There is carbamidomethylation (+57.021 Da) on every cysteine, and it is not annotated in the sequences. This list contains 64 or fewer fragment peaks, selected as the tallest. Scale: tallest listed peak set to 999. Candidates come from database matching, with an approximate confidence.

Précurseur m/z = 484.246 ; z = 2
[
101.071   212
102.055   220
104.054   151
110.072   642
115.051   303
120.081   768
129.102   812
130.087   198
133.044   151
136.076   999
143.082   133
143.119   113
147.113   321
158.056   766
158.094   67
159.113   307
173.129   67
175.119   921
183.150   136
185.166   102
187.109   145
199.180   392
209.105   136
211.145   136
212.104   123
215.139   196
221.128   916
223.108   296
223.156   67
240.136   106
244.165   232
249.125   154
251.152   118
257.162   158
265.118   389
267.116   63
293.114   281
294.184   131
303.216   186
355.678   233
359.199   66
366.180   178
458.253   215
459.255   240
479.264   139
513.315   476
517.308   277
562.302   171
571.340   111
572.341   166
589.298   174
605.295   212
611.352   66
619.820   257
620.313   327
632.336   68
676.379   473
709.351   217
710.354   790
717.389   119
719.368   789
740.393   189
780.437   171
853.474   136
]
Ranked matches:
1. TFSDGLATR [high]
Mods: none
Intensity explained: 22%
From protein: Pleckstrin homology-like domain family B member 1 (PHLDB1, Q86UU1)
Protein positions: 428-436
Precursor neutral mass: 966.477 Da
Fragment annotation:
- 175.119: y1
- 221.128: a2
- 719.368: y7
- 120.081: immonium F
- 517.308: y5
- 249.125: b2
- 632.336: y6
- 158.094: y1-NH3

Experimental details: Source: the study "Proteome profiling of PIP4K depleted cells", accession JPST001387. The analysed material came from Homo sapiens. Recorded for this sample: strain: U2OS; material: cells. Digestion protease: trypsin. The instrument was Q Exactive.